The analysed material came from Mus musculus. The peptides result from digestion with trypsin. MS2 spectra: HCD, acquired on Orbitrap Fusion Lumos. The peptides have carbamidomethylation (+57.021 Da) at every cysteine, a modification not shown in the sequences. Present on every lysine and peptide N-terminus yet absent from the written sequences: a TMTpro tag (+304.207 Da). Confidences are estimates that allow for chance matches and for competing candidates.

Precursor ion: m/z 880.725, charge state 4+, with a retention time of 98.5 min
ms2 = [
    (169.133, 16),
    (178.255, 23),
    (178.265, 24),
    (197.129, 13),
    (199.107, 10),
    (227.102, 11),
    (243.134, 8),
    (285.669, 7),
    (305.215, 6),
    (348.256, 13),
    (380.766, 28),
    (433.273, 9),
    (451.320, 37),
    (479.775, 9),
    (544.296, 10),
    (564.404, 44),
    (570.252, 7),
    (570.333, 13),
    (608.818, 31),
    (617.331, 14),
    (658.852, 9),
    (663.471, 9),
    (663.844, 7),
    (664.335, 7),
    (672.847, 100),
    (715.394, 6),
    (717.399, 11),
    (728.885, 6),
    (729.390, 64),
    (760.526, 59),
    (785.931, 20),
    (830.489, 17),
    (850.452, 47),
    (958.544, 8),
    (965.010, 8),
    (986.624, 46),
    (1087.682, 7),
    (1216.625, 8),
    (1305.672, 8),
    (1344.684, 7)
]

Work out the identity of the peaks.
  451.320 y(1)
  564.404 y(2)
  663.471 y(3)
  760.526 y(4)
  380.766 y(4)^2
  986.624 y(6)
  433.273 b(1)
  570.333 b(2)
  285.669 b(2)^2
  717.399 b(3)
  830.489 b(4)
  958.544 b(5)
  479.775 b(5)^2
  544.296 b(6)^2
  1216.625 b(7)
  608.818 b(7)^2
  1344.684 b(8)
  672.847 b(8)^2
  729.390 b(9)^2
  785.931 b(10)^2
  850.452 b(11)^2
  663.844 b(8)-18^2
  664.335 b(8)-17^2
  169.133 int(PV-28)
  197.129 int(PV)
  199.107 int(TP)
  227.102 int(PE)
  243.134 int(LE)
  305.215 cleaved tag

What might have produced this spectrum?
QHFIQEEQILEIDCTMLTPEPVLK, 99%

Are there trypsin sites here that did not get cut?
Zero.

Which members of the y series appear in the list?
y1, y2, y3, y4 and y6.